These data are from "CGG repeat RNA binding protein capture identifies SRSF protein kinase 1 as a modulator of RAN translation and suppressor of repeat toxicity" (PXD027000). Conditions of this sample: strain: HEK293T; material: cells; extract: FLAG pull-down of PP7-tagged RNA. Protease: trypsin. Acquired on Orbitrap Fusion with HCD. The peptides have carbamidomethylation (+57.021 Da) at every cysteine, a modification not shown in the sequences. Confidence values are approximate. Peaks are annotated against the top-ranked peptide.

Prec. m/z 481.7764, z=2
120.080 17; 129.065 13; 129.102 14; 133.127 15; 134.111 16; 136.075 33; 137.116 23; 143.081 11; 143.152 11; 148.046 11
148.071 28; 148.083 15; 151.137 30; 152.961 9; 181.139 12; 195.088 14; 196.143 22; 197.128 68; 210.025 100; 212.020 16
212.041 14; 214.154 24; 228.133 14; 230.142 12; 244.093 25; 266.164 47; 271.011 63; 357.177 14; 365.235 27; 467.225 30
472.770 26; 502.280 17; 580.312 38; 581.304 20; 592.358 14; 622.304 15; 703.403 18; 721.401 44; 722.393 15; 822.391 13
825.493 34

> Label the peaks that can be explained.
  151.137 y1
  266.164 y2
  365.235 y3
  592.358 y5
  721.401 y6
  133.127 y1-H2O
  134.111 y1-NH3
  467.225 b4-H2O
  580.312 b5-H2O
  214.154 a2
  472.770 prec-H2O^2
  357.177 int IEN

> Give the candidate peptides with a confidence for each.
QIENIVDK[Label:2H(4)] (99%)

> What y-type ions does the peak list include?
y1, y2, y3, y5 and y6.